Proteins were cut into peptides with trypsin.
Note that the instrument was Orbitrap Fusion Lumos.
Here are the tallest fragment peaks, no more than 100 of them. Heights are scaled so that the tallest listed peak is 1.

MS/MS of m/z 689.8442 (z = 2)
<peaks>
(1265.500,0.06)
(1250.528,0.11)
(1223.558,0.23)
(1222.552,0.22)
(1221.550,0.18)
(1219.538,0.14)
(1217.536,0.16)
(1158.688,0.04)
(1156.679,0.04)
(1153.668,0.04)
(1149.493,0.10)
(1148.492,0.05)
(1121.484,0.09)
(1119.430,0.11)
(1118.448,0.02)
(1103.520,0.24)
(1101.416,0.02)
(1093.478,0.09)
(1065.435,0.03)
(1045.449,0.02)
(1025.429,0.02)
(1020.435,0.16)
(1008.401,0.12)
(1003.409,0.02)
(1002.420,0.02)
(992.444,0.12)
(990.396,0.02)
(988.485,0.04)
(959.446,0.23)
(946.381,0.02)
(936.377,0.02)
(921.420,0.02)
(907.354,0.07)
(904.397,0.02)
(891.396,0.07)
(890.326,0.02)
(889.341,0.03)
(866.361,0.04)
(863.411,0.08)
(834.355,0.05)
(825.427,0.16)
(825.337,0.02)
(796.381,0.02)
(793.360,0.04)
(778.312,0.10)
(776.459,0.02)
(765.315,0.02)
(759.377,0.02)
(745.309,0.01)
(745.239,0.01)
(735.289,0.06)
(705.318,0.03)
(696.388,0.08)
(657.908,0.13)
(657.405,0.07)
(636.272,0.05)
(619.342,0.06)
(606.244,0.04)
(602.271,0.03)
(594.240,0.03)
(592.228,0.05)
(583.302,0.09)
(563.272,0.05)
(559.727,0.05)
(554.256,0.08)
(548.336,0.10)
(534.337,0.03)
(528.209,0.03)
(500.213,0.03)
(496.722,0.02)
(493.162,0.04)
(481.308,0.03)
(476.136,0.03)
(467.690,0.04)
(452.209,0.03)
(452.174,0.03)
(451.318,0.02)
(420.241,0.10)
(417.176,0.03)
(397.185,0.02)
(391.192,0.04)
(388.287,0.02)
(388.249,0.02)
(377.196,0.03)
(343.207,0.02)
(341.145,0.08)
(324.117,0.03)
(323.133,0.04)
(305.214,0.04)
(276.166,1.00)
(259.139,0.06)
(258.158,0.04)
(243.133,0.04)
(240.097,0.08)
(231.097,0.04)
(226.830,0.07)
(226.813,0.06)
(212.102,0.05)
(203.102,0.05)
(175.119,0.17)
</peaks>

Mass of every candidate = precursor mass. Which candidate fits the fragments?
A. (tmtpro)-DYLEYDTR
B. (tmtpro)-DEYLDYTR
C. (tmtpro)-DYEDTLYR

Answer: A
Matched b and y ions by option: 12 for A, 7 for B and 5 for C.

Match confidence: confident
Fragment annotation:
| m/z | ion |
|---|---|
| 175.119 | y1 |
| 276.166 | y2 |
| 391.192 | y3 |
| 554.256 | y4 |
| 796.381 | y6 |
| 959.446 | y7 |
| 420.241 | b1 |
| 583.302 | b2 |
| 696.388 | b3 |
| 825.427 | b4 |
| 988.485 | b5 |
| 1103.520 | b6 |
| 258.158 | y2-H2O |
| 259.139 | y2-NH3 |
| 305.214 | tag ion |